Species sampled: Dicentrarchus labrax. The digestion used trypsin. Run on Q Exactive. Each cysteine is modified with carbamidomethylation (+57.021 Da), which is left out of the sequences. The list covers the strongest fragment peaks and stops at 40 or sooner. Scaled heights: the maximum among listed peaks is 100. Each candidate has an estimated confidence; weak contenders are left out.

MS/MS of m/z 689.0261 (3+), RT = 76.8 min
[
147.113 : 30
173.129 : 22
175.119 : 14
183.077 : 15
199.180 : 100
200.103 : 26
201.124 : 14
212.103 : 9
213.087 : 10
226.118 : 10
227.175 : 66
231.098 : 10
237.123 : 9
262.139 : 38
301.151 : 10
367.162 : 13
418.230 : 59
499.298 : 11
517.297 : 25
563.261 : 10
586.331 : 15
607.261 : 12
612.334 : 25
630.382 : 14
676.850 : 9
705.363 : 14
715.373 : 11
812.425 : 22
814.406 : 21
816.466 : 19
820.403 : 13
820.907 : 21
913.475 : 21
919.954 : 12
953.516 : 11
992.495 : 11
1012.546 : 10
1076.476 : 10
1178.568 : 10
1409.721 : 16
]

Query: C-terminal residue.
Lysine (K).

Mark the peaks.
{"147.113": "y1 +K", "262.139": "y2 +D", "418.230": "y4 +GV", "517.297": "y5 +V", "630.382": "y6 +L", "816.466": "y7 +W", "953.516": "y8 +H", "676.850": "y12^2", "1409.721": "y13 +G", "705.363": "y13^2", "820.403": "y15^2 +TE", "919.954": "y17^2 +AQ", "227.175": "b2 +IL", "199.180": "a2", "200.103": "internal AQ", "213.087": "internal TE-H2O", "231.098": "internal TE", "301.151": "internal AQT", "820.907": "y15^2 iso1"}

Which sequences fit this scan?
ILAQTEGPSTNHWLVGVDK
Estimated confidence: almost certain, 99%

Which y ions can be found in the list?
y1, y2, y4, y5, y6, y7, y8, y12, y13, y15 and y17.

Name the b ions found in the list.
b2.

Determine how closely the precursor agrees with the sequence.
Referenced to the computed m/z of 689.0286, the error is -3.6 ppm.